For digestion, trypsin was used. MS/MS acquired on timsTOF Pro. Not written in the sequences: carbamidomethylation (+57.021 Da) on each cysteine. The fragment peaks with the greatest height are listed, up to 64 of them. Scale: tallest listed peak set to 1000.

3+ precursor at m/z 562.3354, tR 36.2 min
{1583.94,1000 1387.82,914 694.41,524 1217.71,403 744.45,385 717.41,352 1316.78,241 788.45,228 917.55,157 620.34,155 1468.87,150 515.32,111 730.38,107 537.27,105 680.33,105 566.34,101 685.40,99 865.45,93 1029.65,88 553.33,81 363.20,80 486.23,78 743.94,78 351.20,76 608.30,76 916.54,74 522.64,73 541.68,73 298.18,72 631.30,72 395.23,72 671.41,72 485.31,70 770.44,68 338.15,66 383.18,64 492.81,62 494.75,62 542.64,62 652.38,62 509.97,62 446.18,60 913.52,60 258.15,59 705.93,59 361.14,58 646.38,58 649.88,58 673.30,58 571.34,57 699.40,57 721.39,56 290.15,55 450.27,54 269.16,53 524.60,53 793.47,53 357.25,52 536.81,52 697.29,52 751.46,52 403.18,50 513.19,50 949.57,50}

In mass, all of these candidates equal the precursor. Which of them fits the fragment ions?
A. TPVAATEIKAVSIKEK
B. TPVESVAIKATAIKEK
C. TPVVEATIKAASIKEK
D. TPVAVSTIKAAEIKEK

Pick D, TPVAVSTIKAAEIKEK. How many b and y ions does each candidate match? 6 for A, 5 for B, 5 for C and 12 for D.

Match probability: 0.99
Peaks accounted for:
y2-H2O	258.15
b3	298.18
b4-H2O	351.20
b5-H2O	450.27
y9(2+)	515.32
y5	646.38
y12-H2O(2+)	649.88
y13-H2O(2+)	685.40
y13(2+)	694.41
y6-H2O	699.40
y6	717.41
y14(2+)	743.94
y7-H2O	770.44
y7	788.45
y8	916.54
y11	1217.71
y12	1316.78
y13	1387.82
y14-H2O	1468.87
y15	1583.94